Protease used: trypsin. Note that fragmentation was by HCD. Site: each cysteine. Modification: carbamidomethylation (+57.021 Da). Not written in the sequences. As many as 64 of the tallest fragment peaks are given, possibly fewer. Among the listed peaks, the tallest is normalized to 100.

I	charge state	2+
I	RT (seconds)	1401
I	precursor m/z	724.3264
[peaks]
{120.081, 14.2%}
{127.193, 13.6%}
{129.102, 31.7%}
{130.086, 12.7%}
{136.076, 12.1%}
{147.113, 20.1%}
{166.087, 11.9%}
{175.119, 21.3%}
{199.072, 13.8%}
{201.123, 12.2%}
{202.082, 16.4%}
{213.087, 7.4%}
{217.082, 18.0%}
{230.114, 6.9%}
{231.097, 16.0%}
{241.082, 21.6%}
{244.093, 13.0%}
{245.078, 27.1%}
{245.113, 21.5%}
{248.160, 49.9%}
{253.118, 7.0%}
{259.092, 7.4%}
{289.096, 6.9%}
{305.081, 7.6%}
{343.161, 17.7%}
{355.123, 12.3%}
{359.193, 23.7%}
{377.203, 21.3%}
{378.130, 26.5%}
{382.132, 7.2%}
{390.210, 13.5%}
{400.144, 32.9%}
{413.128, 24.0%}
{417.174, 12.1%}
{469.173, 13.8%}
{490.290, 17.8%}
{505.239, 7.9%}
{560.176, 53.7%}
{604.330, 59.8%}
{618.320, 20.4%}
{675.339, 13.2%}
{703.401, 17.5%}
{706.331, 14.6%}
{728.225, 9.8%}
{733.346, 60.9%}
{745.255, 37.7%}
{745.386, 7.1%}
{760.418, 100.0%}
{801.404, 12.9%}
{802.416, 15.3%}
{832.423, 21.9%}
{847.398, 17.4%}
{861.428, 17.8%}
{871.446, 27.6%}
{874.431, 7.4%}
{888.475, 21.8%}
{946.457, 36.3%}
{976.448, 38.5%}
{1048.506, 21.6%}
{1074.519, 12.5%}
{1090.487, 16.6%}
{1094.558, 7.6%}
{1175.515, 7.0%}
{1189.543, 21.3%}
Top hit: [-17.0265]-QSSNCQGVNLETK (99%)
Modified residues: cyclisation to pyroglutamate on the N-terminus | Chemical formula: C57H94N18O24S | Precursor error: -1.8 ppm | Share of listed intensity explained: 48% | Backbone bonds with an ion: 10 of 12 | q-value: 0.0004 | Measured neutral mass: 1446.638 Da
Ion assignments: y1-H2O = 129.102, y1-NH3 = 130.086, y1 = 147.113, b2 = 199.072, int. SN = 202.082, int. ET-H2O = 213.087, int. ET = 231.097, y2 = 248.160, int. CQ = 289.096, y3-H2O = 359.193, y3 = 377.203, b4-H2O = 382.132, b4 = 400.144, y4 = 490.290, b5 = 560.176, y5 = 604.330, y6 = 703.401, b7-NH3 = 728.225, b7 = 745.255, y7 = 760.418, y8-NH3 = 871.446, y8 = 888.475, y9 = 1048.506